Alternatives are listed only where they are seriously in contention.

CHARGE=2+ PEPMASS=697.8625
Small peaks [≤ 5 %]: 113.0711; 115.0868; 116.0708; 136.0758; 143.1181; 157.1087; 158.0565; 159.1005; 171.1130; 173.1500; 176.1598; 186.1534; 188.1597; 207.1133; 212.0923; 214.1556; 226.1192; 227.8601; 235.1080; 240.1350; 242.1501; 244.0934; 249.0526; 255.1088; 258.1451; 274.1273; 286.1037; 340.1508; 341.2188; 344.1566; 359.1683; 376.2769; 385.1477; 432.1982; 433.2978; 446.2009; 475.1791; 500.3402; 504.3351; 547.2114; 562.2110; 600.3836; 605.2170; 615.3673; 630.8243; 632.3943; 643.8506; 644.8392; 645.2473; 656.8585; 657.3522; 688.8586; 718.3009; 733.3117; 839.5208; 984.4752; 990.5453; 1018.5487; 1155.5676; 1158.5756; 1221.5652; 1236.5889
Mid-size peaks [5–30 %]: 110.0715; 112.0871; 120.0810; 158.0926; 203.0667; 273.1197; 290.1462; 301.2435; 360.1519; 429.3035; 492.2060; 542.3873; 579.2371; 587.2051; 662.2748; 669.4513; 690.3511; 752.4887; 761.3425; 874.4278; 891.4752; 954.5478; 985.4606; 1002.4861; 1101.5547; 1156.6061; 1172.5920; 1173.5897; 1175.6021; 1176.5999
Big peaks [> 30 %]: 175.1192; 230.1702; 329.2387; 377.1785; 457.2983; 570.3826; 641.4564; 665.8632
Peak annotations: 175.1192 [y1] | 290.1462 [y2] | 377.1785 [y3] | 492.2060 [y4] | 579.2371 [y5] | 329.2387 [b1] | 457.2983 [b2] | 570.3826 [b3] | 669.4513 [b4] | 1018.5487 [b7] | 157.1087 [y1-H2O] | 158.0926 [y1-NH3] | 273.1197 [y2-NH3] | 359.1683 [y3-H2O] | 360.1519 [y3-NH3] | 475.1791 [y4-NH3] | 562.2110 [y5-NH3] | 662.2748 [y6-CH4SO] | 761.3425 [y7-CH4SO] | 874.4278 [y8-CH4SO] | 1002.4861 [y9-CH4SO] | 752.4887 [b5-CH4SO] | 839.5208 [b6-CH4SO] | 954.5478 [b7-CH4SO] | 1156.6061 [b9-CH4SO] | 301.2435 [a1] | 429.3035 [a2] | 542.3873 [a3] | 641.4564 [a4] | 990.5453 [a7] | 665.8632 [precursor-CH4SO++] | 688.8586 [precursor-H2O++] | 341.2188 [int QLV] | 112.0871 [imm(R-NH3)] | 230.1702 [whole tag]
First choice: (+229.16)-VQLVM(+15.99)SDSDR (0.99)
Modifications: a TMT 6/10/11-plex tag on the N-terminus and oxidation on M5
Chemical formula: C54[13C]4H100N15[15N]O21S
Error: +2.2 ppm
Share of listed intensity explained: 69%
Observed mass: 1393.710 Da
Order not shown by the fragments: none

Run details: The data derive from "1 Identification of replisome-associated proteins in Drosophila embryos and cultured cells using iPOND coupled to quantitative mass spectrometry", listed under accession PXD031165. Sampled organism(s): Drosophila melanogaster. Conditions of this sample: extract: iPOND streptavidin pull-down of EdU-labelled nascent chromatin; multiplexed conditions: EdU pulse and thymidine chase replicates. The enzyme used for digestion was trypsin. Fragmentation | HCD.